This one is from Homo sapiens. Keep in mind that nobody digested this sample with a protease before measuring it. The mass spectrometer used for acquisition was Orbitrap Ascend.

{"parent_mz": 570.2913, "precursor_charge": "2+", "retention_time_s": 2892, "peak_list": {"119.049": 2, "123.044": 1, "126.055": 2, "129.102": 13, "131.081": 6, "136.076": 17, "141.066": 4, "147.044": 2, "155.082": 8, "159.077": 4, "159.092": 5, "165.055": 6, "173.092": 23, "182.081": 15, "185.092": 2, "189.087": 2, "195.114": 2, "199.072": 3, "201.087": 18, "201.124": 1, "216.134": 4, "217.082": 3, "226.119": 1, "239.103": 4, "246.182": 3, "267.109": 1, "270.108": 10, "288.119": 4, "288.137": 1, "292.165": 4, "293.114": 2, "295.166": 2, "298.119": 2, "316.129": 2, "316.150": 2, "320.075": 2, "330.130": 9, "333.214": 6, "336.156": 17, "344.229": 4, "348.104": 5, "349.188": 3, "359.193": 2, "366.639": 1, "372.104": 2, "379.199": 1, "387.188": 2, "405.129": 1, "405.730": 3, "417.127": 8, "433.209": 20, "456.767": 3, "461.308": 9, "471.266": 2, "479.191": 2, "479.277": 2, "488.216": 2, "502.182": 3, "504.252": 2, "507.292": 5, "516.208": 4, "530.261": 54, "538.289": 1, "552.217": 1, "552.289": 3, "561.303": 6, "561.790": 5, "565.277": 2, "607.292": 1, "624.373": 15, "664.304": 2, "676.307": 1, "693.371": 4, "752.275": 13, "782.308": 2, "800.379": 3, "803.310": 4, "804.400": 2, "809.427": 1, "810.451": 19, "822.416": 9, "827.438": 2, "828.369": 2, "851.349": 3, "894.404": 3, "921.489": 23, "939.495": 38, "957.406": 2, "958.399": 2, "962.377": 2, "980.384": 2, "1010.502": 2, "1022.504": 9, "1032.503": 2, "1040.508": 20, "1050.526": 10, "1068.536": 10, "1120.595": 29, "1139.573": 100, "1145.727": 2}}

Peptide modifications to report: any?
No, none to report.

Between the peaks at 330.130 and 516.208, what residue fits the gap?
Difference 186.078, in line with tryptophan (W) (residue mass 186.079).

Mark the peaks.
y2 = 246.182, y3 = 333.214, y4 = 461.308, y5 = 624.373, y6 = 810.451, y6(2+) = 405.730, y7 = 939.495, y8 = 1068.536, b2 = 201.087, b3 = 330.130, b4 = 516.208, b7 = 894.404, b8 = 1022.504, y7-H2O = 921.489, y8-H2O = 1050.526, a2 = 173.092, a4 = 488.216, p = 1139.573, int. KSK = 344.229, int. YKS = 379.199, int. EWY = 479.191, int. YKSK = 507.292, int. WYKS = 565.277, int. EWYK = 607.292, Y immonium = 136.076, W immonium = 159.092

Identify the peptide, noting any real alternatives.
AEEWYKSKV
Confidence in the match: 99%

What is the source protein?
Desmin (DES, P17661), residues 292 to 300.

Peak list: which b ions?
b2, b3, b4, b7 and b8.

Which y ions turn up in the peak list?
y2, y3, y4, y5, y6, y7 and y8.

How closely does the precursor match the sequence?
The error is +1.9 ppm relative to the theoretical m/z of 570.2902.